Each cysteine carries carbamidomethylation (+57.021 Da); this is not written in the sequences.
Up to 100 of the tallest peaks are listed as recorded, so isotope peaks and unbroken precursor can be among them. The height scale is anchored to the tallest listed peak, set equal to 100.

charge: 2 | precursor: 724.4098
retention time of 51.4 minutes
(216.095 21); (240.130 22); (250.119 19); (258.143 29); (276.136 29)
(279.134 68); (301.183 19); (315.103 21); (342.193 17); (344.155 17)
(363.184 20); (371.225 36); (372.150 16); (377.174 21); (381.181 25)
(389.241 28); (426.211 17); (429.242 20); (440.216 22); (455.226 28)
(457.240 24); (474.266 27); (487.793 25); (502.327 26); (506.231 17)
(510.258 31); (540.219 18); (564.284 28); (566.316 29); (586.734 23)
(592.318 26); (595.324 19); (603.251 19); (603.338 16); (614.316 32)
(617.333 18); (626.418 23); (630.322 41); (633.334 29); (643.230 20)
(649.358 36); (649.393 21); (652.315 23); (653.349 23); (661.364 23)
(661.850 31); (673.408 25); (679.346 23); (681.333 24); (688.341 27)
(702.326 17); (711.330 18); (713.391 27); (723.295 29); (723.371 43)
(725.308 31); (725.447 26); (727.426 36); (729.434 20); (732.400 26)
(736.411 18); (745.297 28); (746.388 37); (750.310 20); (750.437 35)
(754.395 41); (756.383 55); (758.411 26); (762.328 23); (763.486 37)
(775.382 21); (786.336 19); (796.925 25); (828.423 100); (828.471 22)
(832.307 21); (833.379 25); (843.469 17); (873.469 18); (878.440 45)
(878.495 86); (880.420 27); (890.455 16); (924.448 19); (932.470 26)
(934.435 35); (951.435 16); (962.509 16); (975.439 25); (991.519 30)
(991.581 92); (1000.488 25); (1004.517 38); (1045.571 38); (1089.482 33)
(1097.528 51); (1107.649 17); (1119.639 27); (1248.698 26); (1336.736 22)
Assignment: ISGAQIQTFLLEK
Certainty: almost certain, 99%
Calculated monoisotopic mass: 1446.8082 Da; Mass error: -2.2 ppm; Share of listed intensity explained: 17%; Backbone bonds with an ion: 8 of 12; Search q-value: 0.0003; Neutral mass: 1446.805 Da; Residues the ladder does not order: I1-G3, L11-K13
Identified fragments: b3-H2O 240.130; b3 258.143; y3-H2O 371.225; y3 389.241; a5 429.242; b5-NH3 440.216; b5 457.240; y4 502.327; y5 649.393; y6 750.437; y7 878.495; y8 991.581; y9 1119.639

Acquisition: Biological source: Arabidopsis thaliana. Recorded for this sample: extract: IgG bead affinity purification, in-gel tryptic digest. Proteins were subjected to digestion with trypsin. Data acquired on maXis.